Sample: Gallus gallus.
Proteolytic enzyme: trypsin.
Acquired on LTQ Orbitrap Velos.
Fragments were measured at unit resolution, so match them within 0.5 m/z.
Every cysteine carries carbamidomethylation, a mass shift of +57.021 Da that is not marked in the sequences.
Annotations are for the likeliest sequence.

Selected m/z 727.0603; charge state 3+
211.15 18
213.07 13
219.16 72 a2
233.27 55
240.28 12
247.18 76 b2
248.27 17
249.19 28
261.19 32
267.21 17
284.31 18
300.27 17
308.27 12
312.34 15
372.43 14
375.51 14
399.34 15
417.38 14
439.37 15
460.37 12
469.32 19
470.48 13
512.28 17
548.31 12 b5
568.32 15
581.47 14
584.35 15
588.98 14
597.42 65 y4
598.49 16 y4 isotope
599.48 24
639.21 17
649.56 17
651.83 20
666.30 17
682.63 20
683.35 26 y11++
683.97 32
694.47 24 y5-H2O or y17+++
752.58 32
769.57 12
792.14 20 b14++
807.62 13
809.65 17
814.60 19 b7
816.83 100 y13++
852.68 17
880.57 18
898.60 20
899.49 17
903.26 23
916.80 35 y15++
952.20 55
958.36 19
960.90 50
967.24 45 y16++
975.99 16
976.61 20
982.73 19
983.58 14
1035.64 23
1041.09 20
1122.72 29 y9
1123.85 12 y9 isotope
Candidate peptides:
1. VFTSLHESRPLSLDFFRK: 0.90
PTMs: none
Precursor mass error: +0.2 ppm
Backbone bonds with an ion: 6 of 17
Measured neutral mass: 2178.159 Da
Residues whose order the peaks leave open: V1-F2, S4-L5, H6-E7, S8-R9, P10-D14, F15-K18